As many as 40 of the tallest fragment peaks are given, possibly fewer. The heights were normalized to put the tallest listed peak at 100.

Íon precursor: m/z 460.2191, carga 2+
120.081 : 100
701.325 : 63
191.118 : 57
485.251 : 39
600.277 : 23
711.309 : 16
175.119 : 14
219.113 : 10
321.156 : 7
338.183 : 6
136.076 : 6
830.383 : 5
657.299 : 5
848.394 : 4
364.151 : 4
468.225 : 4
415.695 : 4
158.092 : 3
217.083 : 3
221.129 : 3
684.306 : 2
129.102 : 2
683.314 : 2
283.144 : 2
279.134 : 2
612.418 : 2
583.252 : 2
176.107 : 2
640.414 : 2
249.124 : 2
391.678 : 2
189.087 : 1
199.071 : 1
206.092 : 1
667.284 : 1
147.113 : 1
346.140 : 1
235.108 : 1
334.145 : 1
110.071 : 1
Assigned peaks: 175.119 = y_1, 338.183 = y_2, 485.251 = y_3, 600.277 = y_4, 701.325 = y_5, 848.394 = y_6, 219.113 = b_2, 158.092 = y_1-17, 321.156 = y_2-17, 468.225 = y_3-17, 583.252 = y_4-17, 683.314 = y_5-18, 684.306 = y_5-17, 830.383 = y_6-18, 415.695 = y_6-18^2, 191.118 = a_2, 189.087 = int TD-28, 199.071 = int TD-18, 217.083 = int TD, 221.129 = int FT-28, 249.124 = int FT, 346.140 = int FTD-18, 364.151 = int FTD, 120.081 = immonium F, 136.076 = immonium Y
What it could be:
#1 AFTDFYR (prob. 99%)
Modifications: none; Theoretical neutral mass: 918.4236 Da; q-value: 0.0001; Protein: Methionine synthase (metH, A0A857DLU9); Protein positions: 611-617; Precursor neutral mass: 918.424 Da; Residues the ladder does not order: none

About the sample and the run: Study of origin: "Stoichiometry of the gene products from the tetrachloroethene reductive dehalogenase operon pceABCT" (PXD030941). organism=Dehalobacter restrictus. Sonication lysis, ultracentrifugation into soluble and membrane fractions, RapiGest, reduction/alkylation, Trypsin/LysC digestion, C18 stage tip; nanoLC C18 150 min gradient on Orbitrap Exploris 480, DDA top10 HCD. The proteins underwent trypsin digestion. The mass spectrometer used was Orbitrap Exploris 480, with HCD as the fragmentation method.